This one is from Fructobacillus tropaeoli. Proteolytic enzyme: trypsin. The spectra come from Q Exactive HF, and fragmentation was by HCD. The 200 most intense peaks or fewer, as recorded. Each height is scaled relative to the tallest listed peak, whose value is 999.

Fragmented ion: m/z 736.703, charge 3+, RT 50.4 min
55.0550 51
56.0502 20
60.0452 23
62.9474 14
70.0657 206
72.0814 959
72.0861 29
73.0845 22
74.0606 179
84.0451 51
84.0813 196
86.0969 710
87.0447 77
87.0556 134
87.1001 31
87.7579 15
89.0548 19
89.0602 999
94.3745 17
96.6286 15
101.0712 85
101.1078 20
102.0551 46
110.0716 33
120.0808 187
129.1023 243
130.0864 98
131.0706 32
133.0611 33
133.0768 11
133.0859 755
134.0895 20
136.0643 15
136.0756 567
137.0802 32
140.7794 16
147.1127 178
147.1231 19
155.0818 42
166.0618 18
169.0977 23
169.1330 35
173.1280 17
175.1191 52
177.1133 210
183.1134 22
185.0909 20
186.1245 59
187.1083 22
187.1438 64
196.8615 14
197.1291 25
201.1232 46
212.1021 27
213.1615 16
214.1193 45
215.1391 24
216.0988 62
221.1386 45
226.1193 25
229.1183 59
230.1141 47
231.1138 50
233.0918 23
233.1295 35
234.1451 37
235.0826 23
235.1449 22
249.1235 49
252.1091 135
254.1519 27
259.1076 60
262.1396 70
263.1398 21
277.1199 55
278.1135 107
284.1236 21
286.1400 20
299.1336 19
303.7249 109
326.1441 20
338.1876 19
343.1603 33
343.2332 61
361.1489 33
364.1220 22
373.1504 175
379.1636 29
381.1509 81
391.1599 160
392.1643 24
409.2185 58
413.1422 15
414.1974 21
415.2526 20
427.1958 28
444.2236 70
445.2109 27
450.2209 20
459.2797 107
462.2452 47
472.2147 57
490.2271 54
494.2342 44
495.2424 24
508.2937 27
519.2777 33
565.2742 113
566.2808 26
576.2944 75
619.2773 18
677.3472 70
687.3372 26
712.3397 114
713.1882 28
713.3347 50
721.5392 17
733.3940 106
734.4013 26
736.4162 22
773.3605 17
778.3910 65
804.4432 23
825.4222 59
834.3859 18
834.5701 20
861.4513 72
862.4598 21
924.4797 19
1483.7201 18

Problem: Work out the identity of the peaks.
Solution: 147.1127 y1+, 74.0606 y1++, 262.1396 y2+, 519.2777 y5+, 576.2944 y6+, 677.3472 y7+, 778.3910 y8+, 252.1091 b2+, 381.1509 b3+, 494.2342 b4+, 565.2742 b5+, 712.3397 b6+, 825.4222 b7+, 924.4797 b8+, 129.1023 y1-H2O+, 130.0864 y1-NH3+, 445.2109 y9-NH3++, 235.0826 b2-NH3+, 364.1220 b3-NH3+, 87.0556 a1+, 173.1280 internal TV-CO, 183.1134 internal TV-H2O, 201.1232 internal TV, 212.1021 internal TQ-H2O, 213.1615 internal LV, 216.0988 internal NT, 230.1141 internal TQ, 235.1449 internal VY-CO, 263.1398 internal VY, 278.1135 internal YN, 361.1489 internal YNT-H2O, 379.1636 internal YNT, 72.0814 immonium V, 84.0451 immonium E-H2O, 84.0813 immonium K-NH3, 86.0969 immonium L/I, 101.0712 immonium Q, 101.1078 immonium K, 102.0551 immonium E, 110.0716 immonium H, 120.0808 immonium F, 136.0756 immonium Y, 73.0845 immonium V M+1, 87.1001 immonium L/I M+1, 137.0802 immonium Y M+1, 495.2424 b4+ M+1, 566.2808 b5+ M+1

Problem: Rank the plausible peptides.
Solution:
1. NHELAFLVYNTQTTGGTVDK: 0.99

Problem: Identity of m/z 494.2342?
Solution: m/z 494.2342 corresponds to b4+, i.e. the first 4 residues (NHEL), charge 1+.

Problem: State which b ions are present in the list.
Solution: b2, b3, b4, b5, b6, b7 and b8.

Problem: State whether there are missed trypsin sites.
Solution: No, none.

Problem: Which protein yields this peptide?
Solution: ABC transporter substrate-binding protein (mtsA2, A0A3F3H2L0), residues 241 to 260.